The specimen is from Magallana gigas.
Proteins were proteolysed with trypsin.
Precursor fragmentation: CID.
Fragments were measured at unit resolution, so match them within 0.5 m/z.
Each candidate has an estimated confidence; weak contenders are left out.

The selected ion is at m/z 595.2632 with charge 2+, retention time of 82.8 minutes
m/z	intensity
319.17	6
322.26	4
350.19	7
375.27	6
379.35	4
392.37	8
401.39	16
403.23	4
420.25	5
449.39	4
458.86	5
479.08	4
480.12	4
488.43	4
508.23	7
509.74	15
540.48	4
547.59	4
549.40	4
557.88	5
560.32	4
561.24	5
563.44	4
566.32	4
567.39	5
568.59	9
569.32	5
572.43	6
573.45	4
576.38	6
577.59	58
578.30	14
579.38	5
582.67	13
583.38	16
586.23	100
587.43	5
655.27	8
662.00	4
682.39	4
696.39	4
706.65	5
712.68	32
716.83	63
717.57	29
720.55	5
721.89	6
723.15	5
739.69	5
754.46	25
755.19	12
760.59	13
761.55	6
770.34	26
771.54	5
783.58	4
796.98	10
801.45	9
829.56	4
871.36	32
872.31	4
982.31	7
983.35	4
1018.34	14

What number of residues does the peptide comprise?
A total of 10 residues.

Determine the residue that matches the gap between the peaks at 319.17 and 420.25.
Difference 101.08, in line with threonine (T) (residue mass 101.05).

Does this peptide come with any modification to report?
No modification to report.

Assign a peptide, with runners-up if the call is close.
GNFTDFEMTK (prob. 0.99)

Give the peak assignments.
319.17 [b3], 403.23 [b4-NH3], 420.25 [b4], 508.23 [y4], 509.74 [y8++], 586.23 [precursor-H2O++], 655.27 [y5], 682.39 [b6], 770.34 [y6], 771.54 [y6 M+1], 871.36 [y7], 872.31 [y7 M+1], 1018.34 [y8]

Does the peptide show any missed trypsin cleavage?
Zero missed sites.

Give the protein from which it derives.
Rho GTPase-activating protein 5 (CGI_10028030, K1S493), residues 1212 to 1221 (other genes whose proteins hold it: 2).

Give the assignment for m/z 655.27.
Peak at m/z 655.27, assigned y5: the last 5 residues (FEMTK), charge 1+.

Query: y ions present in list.
y4, y5, y6, y7 and y8.